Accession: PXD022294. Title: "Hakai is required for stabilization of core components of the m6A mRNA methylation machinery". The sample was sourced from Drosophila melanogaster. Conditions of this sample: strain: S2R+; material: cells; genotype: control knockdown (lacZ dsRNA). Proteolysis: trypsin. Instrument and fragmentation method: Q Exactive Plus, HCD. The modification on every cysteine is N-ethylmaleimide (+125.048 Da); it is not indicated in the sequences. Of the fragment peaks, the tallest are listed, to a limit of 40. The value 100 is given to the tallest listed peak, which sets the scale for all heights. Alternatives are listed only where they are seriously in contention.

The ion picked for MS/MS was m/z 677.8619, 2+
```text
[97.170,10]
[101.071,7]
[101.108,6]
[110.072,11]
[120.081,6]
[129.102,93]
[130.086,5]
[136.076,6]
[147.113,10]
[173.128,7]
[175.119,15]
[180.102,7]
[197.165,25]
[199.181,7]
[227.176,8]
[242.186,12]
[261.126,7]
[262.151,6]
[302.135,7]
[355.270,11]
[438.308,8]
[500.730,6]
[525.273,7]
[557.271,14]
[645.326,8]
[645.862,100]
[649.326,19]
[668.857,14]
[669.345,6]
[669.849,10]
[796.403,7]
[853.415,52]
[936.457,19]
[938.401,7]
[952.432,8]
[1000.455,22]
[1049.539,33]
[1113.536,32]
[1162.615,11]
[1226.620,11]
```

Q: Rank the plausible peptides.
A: KILM(ox)GFSTQASR
How sure: confident, 99%
Next best: nothing close

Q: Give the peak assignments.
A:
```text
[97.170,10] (?)
[101.071,7] (imm(Q))
[101.108,6] (a1)
[110.072,11] (?)
[120.081,6] (imm(F))
[129.102,93] (?)
[130.086,5] (?)
[136.076,6] (?)
[147.113,10] (?)
[173.128,7] (?)
[175.119,15] (y1)
[180.102,7] (?)
[197.165,25] (?)
[199.181,7] (?)
[227.176,8] (?)
[242.186,12] (b2)
[261.126,7] (?)
[262.151,6] (y2)
[302.135,7] (?)
[355.270,11] (b3)
[438.308,8] (b4-CH4SO)
[500.730,6] (y9++)
[525.273,7] (y10-CH4SO++)
[557.271,14] (y10++)
[645.326,8] (?)
[645.862,100] (precursor-CH4SO++)
[649.326,19] (y6)
[668.857,14] (precursor-H2O++)
[669.345,6] (precursor-NH3++)
[669.849,10] (precursor-NH3++ isotope)
[796.403,7] (y7)
[853.415,52] (y8)
[936.457,19] (y9-CH4SO)
[938.401,7] (?)
[952.432,8] (?)
[1000.455,22] (y9)
[1049.539,33] (y10-CH4SO)
[1113.536,32] (y10)
[1162.615,11] (y11-CH4SO)
[1226.620,11] (y11)
```

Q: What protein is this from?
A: Drosophila dodeca-satellite protein 1 (Dp1, Q9U982), residues 160 to 171.

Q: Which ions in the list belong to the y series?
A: y1, y2, y6, y7, y8, y9, y10 and y11.

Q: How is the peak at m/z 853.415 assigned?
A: For m/z 853.415, the assignment is y8: the last 8 residues (GFSTQASR), charge 1+.